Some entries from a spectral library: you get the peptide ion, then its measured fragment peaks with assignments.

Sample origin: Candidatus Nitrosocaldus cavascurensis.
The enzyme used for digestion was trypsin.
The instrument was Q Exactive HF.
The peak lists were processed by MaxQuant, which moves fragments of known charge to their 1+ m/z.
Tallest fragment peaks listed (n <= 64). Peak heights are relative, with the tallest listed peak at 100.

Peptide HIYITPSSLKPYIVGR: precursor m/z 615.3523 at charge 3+
129.10 33.4
136.08 6.4 "Imm-Y"
138.07 2.4
147.11 3.5
158.96 6.6
167.08 1.8
173.13 2.9
175.12 5.0 "y1"
178.13 5.0
187.14 1.8 "int(IT-CO)"
215.14 2.7 "int(IT)"
223.16 32.2 "a2"
223.17 2.3
233.13 2.0 "int(PY-CO)"
242.19 2.3 "int(LK)"
244.17 2.0
249.16 6.8 "int(IY-CO)"
251.15 23.8 "b2"
261.12 2.5 "int(PY)"
272.13 2.1 "int(PSS)"
277.15 7.8 "int(IY)"
331.21 2.5 "y3"
345.11 9.8
352.71 3.1 "y6++"
358.07 3.1
374.21 2.7 "int(PYI)"
378.20 3.4 "int(YIT)"
385.21 2.9 "int(PSSL)"
396.20 4.1 "b3-H2O"
414.21 4.5 "b3"
416.75 3.2 "y7++"
444.29 3.0 "y4"
513.30 3.0 "int(PSSLK)"
527.30 6.3 "b4"
582.33 2.2
593.24 2.2
606.32 7.1
607.36 5.5 "y5"
610.33 5.6 "b5-H2O"
628.34 15.2 "b5"
653.37 2.5
672.30 2.8
673.31 2.9
704.41 100.0 "y6"
788.95 1.9
816.43 7.2
832.50 13.3 "y7"
881.45 3.8 "b8-H2O"
899.46 7.3 "b8"
945.59 2.3 "y8"
994.53 3.2 "b9-H2O"
1012.55 2.2 "b9"
1032.60 2.1
1113.30 10.3
1119.65 3.8 "y10"
1191.58 3.2
1199.52 10.2
1216.70 47.0 "y11"
1229.52 18.7
1317.75 21.7 "y12"
1430.84 6.8 "y13"
1593.90 19.8 "y14"
1707.00 3.2 "y15"
1844.04 13.4 "prec"
Conf.: 99%

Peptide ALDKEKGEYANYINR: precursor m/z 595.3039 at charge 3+
129.10 21.4
136.08 38.8 "Imm-Y"
157.13 86.7 "a2"
167.06 8.2
175.12 16.3 "y1"
185.13 28.1 "b2"
207.11 5.4
226.12 8.8
239.10 16.7
240.09 6.3
240.13 8.7
241.09 6.2
244.13 10.4 "int(DK)"
272.14 9.6 "y2-NH3"
285.01 33.2
287.01 17.6
289.16 21.1 "y2"
299.06 30.3
300.16 5.5 "b3"
301.06 13.6
302.11 5.1
303.02 6.3
338.67 4.7
355.07 96.8
357.07 100.0
373.17 8.5 "int(DKE)"
375.08 8.4
402.25 48.3 "y3"
418.99 6.3
420.99 11.1
501.26 5.4 "int(DKEK)"
538.76 15.5
557.29 7.7 "b5"
565.31 63.6 "y4"
662.32 9.9 "y5-NH3"
678.83 8.7 "y11++"
679.35 89.2 "y5"
687.33 10.4
690.32 6.6
733.36 4.8 "y6-NH3"
734.36 10.6 "y12-NH3++"
750.39 62.6 "y6"
761.36 6.9
843.46 5.4 "a8"
850.39 16.3
871.45 11.6 "b8"
913.45 33.8 "y7"
921.43 17.9
1006.52 28.8 "a9"
1034.52 11.2 "b9"
1042.50 5.3 "y8"
1077.56 16.4 "a10"
1099.52 35.5 "y9"
1105.55 6.9 "b10"
1191.54 66.7
1227.61 28.7 "y10"
1338.64 9.6 "y11-H2O"
1356.65 6.2 "y11"
1484.75 31.8 "y12"
1582.75 35.8 "y13-NH3"
1599.78 78.5 "y13"
1712.86 15.0 "y14"
1766.87 8.8
1783.90 41.8 "prec"
Conf.: 99%